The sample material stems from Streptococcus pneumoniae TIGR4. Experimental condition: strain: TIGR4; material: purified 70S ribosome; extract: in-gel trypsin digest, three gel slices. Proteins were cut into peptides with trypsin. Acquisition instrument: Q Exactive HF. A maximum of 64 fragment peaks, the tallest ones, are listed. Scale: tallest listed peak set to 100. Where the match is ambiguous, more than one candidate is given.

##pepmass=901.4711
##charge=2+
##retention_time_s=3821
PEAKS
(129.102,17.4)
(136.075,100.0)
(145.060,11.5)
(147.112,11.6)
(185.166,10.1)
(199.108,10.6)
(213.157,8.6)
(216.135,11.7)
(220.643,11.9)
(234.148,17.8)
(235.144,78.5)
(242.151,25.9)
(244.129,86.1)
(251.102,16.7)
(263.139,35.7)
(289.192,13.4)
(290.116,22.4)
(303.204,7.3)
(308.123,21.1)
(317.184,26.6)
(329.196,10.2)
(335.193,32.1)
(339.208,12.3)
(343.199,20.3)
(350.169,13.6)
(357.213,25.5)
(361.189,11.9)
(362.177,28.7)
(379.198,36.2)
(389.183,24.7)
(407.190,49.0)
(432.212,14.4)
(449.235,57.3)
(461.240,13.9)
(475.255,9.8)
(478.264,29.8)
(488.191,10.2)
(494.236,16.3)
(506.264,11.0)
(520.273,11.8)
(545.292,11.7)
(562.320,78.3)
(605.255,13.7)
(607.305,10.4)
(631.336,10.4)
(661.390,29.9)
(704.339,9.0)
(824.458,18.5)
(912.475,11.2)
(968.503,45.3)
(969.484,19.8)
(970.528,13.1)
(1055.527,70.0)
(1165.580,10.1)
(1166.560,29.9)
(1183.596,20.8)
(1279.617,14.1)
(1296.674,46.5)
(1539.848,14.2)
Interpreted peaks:
  147.112 y1 +K
  234.148 y2 +S
  335.193 y3 +T
  449.235 y4 +N
  562.320 y5 +L
  661.390 y6 +V
  824.458 y7 +Y
  968.503 y9 +GS
  1055.527 y10 +S
  1183.596 y11 +Q
  1296.674 y12 +L
  263.139 b2 +VY
  350.169 b3 +S
  407.190 b4 +G
  506.264 b5 +V
  129.102 y1-H2O
  216.135 y2-H2O
  317.184 y3-H2O
  432.212 y4-NH3
  545.292 y5-NH3
  1165.580 y11-H2O
  1166.560 y11-NH3
  389.183 b4-H2O
  235.144 a2
  379.198 a4
  478.264 a5
  145.060 internal SG
  242.151 internal LQ
  244.129 internal SGV
  251.102 internal YS
  290.116 internal YSG-H2O
  308.123 internal YSG
  357.213 internal SGVL
  136.075 imm(Y)
Proposed peptide: VYSGVLQSGSYVLNTSK
Confidence in the match: almost certain
Modifications: none; Elemental formula: C80H128N20O27; Theoretical neutral mass: 1800.9258 Da; Mass error: +1.0 ppm; Cleavages seen: 14 of 16; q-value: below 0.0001; Protein match: Elongation factor G (fusA, P64022); Protein positions: 329-345; Species: Streptococcus pneumoniae; Stretches of unproven order: V1-Y2, G9-S10